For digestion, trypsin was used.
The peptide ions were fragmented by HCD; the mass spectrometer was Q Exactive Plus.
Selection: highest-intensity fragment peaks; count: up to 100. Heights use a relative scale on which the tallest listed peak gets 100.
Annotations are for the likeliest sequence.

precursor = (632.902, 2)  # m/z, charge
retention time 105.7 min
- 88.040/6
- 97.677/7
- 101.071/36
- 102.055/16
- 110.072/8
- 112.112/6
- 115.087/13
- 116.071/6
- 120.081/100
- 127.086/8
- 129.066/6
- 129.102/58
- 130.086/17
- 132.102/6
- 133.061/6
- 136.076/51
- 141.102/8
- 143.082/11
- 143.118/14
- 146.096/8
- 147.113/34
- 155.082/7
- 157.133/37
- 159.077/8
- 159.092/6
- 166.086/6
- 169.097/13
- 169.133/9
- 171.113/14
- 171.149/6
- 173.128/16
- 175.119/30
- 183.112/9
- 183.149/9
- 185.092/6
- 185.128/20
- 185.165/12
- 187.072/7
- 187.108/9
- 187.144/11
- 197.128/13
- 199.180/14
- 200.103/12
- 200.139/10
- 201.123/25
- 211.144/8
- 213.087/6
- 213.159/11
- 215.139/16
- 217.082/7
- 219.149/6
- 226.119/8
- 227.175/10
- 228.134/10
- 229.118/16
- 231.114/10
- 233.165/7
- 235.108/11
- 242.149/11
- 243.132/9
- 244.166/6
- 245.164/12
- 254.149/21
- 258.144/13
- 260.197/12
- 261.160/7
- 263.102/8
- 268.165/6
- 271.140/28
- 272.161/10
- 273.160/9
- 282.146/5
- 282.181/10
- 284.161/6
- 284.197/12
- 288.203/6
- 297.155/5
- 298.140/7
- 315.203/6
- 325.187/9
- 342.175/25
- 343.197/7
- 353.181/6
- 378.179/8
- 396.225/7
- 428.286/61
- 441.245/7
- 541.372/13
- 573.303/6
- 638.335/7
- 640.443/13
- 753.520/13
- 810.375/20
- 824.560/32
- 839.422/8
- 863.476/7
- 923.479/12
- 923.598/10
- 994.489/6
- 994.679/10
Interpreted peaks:
mz,ion
147.113,y1 +K
260.197,y2 +L
428.286,y4 +PA
541.372,y5 +L
640.443,y6 +V
753.520,y7 +L
824.560,y8 +A
143.082,b2 +AA
271.140,b3 +Q
342.175,b4 +A
441.245,b5 +V
129.102,y1-18
130.086,y1-17
115.087,a2
242.149,internal-AVA
282.181,internal-LPA
284.197,internal-VAL
101.071,Q immonium
Peptide: AAQAVALVLPALK
Assignment confidence: very high
Modified residues: none; Molecular formula: C59H105N15O15; Calculated monoisotopic mass: 1263.7915 Da; Share of listed intensity explained: 30%; Cleavages seen: 10 of 12; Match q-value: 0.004; Precursor neutral mass: 1263.789 Da; Termini: one end was not made by the enzyme; Order taken from the database: P10-A11